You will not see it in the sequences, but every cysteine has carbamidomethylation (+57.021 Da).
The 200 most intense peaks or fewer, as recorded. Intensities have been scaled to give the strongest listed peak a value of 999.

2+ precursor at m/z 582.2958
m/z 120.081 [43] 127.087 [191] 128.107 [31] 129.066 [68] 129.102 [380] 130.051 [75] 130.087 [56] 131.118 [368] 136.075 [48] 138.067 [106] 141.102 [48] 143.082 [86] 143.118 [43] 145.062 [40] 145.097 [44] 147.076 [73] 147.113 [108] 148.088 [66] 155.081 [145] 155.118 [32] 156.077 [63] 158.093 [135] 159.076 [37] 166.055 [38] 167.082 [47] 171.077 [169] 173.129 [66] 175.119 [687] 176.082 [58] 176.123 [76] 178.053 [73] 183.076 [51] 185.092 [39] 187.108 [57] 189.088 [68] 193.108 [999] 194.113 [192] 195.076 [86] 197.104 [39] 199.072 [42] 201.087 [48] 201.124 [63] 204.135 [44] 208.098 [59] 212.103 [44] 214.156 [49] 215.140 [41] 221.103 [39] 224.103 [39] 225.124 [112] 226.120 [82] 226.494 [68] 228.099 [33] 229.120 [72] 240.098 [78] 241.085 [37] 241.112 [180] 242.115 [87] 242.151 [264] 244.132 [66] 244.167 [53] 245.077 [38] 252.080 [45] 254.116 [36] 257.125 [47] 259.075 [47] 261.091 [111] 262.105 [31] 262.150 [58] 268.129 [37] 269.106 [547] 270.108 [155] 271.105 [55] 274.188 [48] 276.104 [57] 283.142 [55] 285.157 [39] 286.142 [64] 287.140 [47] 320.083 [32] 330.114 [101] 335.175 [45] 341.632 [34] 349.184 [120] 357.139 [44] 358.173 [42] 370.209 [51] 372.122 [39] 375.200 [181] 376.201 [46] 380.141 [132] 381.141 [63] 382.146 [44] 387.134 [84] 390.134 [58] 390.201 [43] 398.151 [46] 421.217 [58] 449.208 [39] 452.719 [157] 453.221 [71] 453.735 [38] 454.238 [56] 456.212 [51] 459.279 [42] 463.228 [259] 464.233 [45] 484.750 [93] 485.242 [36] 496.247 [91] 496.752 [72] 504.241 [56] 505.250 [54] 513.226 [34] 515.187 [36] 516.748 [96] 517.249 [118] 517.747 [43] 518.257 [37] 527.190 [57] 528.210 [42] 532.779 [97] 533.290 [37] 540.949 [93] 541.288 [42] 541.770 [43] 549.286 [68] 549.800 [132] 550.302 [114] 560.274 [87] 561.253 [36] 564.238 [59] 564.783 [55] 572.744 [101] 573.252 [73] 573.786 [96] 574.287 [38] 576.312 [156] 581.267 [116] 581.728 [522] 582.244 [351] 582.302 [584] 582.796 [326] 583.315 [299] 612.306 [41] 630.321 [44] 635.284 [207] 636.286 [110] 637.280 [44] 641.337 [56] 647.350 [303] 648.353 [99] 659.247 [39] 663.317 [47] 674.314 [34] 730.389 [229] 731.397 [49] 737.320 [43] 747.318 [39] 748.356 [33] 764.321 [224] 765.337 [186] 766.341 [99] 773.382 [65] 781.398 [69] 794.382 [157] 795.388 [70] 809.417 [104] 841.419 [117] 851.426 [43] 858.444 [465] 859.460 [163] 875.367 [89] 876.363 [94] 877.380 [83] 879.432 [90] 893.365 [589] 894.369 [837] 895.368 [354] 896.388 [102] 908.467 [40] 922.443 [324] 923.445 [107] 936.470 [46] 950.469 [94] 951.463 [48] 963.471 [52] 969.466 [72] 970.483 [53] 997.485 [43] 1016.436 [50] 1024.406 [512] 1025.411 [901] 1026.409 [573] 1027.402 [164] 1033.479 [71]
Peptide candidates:
* LQQM(+15.99)ALNSSR - firm, 99%
Chemical formula: C46H82N16O17S
Error: +0.5 ppm
Intensity explained: 22%
Bonds covered: 8 of 9
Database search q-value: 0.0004
Order not shown by the fragments: L1-Q2
Peak labels: 158.093 [y_1-NH3], 175.119 [y_1], 176.123 [y_1 iso1], 214.156 [a_2], 225.124 [b_2-NH3], 242.151 [b_2], 262.150 [y_2], 349.184 [y_3], 370.209 [b_3], 452.719 [y_8-H2O++], 453.221 [y_8-H2O++ iso1], 463.228 [y_4], 464.233 [y_4 iso1], 516.748 [y_9-H2O++], 517.249 [b_4], 518.257 [b_4 iso1], 573.786 [parent-NH3++], 574.287 [parent-NH3++ iso1], 576.312 [y_5], 582.302 [parent++], 630.321 [y_6-NH3], 647.350 [y_6], 648.353 [y_6 iso1], 730.389 [y_7-CH4SO], 731.397 [y_7-CH4SO iso1], 794.382 [y_7], 795.388 [y_7 iso1], 858.444 [y_8-CH4SO], 922.443 [y_8], 923.445 [y_8 iso1], 1033.479 [y_9-NH3]

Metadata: Sample species: Sporothrix sp. Digest: trypsin. Spectra were recorded on Orbitrap Exploris 480 using HCD fragmentation.